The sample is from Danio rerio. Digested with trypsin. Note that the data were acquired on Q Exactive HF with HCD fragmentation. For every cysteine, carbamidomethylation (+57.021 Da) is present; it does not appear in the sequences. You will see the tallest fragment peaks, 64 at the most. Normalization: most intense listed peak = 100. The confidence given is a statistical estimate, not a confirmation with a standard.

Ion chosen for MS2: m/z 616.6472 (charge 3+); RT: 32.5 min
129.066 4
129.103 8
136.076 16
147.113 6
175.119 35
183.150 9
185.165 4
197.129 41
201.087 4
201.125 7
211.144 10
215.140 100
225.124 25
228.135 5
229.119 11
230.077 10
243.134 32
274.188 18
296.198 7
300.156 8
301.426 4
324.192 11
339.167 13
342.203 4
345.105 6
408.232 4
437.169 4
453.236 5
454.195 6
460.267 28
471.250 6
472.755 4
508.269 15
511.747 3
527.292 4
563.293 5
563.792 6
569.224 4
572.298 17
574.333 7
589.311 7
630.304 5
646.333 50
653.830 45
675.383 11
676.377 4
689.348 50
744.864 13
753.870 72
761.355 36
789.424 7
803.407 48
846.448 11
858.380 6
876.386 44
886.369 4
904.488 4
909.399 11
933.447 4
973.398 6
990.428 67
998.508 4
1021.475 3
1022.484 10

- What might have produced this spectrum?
  ELVEAYQAESAATGRPR - 99%

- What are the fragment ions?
  215.140 is a2, 753.870 is y14^2+, 689.348 is y13^2+, 803.407 is y15^2+, 653.830 is y12^2+, 175.119 is y1, 243.134 is b2, 225.124 is b2-18, 572.298 is y11^2+, 136.076 is imm Y, 508.269 is y10^2+, 744.864 is y14-18^2+, 324.192 is b3-18, 229.119 is internal VE, 300.156 is internal VEA, 201.125 is internal VE-28, 471.250 is b4, 563.792 is y11-18^2+ 13C, 563.293 is y11-18^2+, 453.236 is b4-18, 201.087 is internal EA, 472.755 is y9^2+, 998.508 is y10-17, 342.203 is b3, 408.232 is y8^2+
Looks chimeric with: ELNDDGEWVR, 2+, precursor 616.78. Ions: 274.188 is y2, 460.267 is y3, 589.311 is y4, 646.333 is y5, 761.355 is y6, 876.386 is y7, 990.428 is y8